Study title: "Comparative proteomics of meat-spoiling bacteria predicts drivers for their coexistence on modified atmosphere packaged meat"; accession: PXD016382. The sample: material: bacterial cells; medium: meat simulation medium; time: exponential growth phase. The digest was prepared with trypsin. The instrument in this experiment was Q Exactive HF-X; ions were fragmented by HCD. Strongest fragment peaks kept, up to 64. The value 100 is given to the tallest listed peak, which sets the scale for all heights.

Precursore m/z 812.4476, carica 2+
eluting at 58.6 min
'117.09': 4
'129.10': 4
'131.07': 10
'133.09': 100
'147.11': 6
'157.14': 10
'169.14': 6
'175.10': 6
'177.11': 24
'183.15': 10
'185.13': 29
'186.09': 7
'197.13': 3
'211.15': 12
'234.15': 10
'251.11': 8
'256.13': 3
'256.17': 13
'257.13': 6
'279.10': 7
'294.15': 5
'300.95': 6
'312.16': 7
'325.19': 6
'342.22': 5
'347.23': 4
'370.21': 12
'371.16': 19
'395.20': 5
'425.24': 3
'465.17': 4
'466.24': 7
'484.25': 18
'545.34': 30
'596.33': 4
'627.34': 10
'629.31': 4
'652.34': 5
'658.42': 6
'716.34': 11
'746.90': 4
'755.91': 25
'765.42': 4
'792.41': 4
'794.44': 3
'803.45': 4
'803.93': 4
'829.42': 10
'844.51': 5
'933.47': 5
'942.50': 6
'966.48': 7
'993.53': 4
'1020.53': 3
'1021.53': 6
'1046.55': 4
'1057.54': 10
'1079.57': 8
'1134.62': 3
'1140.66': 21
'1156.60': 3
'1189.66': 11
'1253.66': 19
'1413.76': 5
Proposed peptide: LPGTDPAQWLPTLSK [90%]
Modifications: none | Elemental formula: C75H118N18O22 | Calculated monoisotopic mass: 1622.8668 Da | Share of listed intensity explained: 34% | Bonds covered: 10 of 14
Ions assigned:
'117.09': 4 ?
'129.10': 4 y1-H2O
'131.07': 10 ?
'133.09': 100 ?
'147.11': 6 y1
'157.14': 10 ?
'169.14': 6 ?
'175.10': 6 ?
'177.11': 24 ?
'183.15': 10 a2
'185.13': 29 ?
'186.09': 7 ?
'197.13': 3 ?
'211.15': 12 b2
'234.15': 10 y2
'251.11': 8 ?
'256.13': 3 internal-PGT
'256.17': 13 ?
'257.13': 6 ?
'279.10': 7 ?
'294.15': 5 ?
'300.95': 6 ?
'312.16': 7 ?
'325.19': 6 ?
'342.22': 5 ?
'347.23': 4 y3
'370.21': 12 ?
'371.16': 19 internal-PGTD
'395.20': 5 ?
'425.24': 3 ?
'465.17': 4 ?
'466.24': 7 b5-H2O
'484.25': 18 b5
'545.34': 30 y5
'596.33': 4 internal-PAQWL
'627.34': 10 ?
'629.31': 4 ?
'652.34': 5 b7
'658.42': 6 y6
'716.34': 11 ?
'746.90': 4 y14-H2O++
'755.91': 25 y14++
'765.42': 4 ?
'792.41': 4 ?
'794.44': 3 ?
'803.45': 4 precursor-H2O++
'803.93': 4 ?
'829.42': 10 ?
'844.51': 5 y7
'933.47': 5 ?
'942.50': 6 ?
'966.48': 7 b9
'993.53': 4 ?
'1020.53': 3 ?
'1021.53': 6 ?
'1046.55': 4 ?
'1057.54': 10 ?
'1079.57': 8 b10
'1134.62': 3 ?
'1140.66': 21 y10
'1156.60': 3 ?
'1189.66': 11 ?
'1253.66': 19 ?
'1413.76': 5 y13